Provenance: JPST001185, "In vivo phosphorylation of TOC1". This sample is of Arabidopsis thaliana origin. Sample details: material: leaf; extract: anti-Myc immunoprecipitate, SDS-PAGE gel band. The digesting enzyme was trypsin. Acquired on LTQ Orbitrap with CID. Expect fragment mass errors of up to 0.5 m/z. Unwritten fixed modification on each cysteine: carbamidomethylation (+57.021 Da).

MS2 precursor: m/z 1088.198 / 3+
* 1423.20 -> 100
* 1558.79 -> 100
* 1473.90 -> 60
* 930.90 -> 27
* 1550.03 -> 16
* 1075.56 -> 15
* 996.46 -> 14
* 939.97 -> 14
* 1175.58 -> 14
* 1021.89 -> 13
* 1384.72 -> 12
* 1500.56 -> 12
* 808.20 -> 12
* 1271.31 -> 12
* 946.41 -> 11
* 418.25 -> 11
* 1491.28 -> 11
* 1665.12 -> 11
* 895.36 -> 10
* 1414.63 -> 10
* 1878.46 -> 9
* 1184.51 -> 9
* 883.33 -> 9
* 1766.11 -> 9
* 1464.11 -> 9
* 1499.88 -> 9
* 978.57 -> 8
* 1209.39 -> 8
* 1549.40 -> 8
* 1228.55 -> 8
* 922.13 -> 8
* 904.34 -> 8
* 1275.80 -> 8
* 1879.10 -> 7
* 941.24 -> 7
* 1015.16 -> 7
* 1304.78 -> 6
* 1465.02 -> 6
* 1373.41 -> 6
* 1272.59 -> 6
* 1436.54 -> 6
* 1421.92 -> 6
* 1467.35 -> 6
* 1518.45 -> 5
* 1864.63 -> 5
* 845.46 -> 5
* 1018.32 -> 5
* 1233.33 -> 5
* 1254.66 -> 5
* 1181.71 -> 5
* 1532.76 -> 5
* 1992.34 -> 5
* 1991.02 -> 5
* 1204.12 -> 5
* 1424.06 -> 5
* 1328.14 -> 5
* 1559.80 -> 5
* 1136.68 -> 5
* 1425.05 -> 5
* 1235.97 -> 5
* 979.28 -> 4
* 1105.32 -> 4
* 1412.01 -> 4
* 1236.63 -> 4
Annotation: 418.25: y4; 808.20: y7; 895.36: y8; 1184.51: y10; 1271.31: y11; 1384.72: y12; 883.33: b16 2+; 1879.10: b17; 939.97: b17 2+; 996.46: b18 2+; 1423.20: b25 2+; 1473.90: b26 2+; 1558.79: b28 2+; 1254.66: y11-NH3; 978.57: y17-H2O 2+; 1272.59: b12-NH3; 930.90: b17-H2O 2+; 1175.58: b21-H2O 2+; 1550.03: b28-H2O 2+; 1414.63: b25-H2O 2+ or b25-NH3 2+
Suggested sequence: ILLCDNDSTSLGEVFTLLSECSYQVTAVK
Reliability: 90%
Modifications: only the fixed ones
Theoretical neutral mass: 3261.5785 Da
Cleavages seen: 9 of 28
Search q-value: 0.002
Observed mass: 3261.572 Da
Residues the ladder does not order: I1-T16, E20-C21, Y23-V25, A27-V28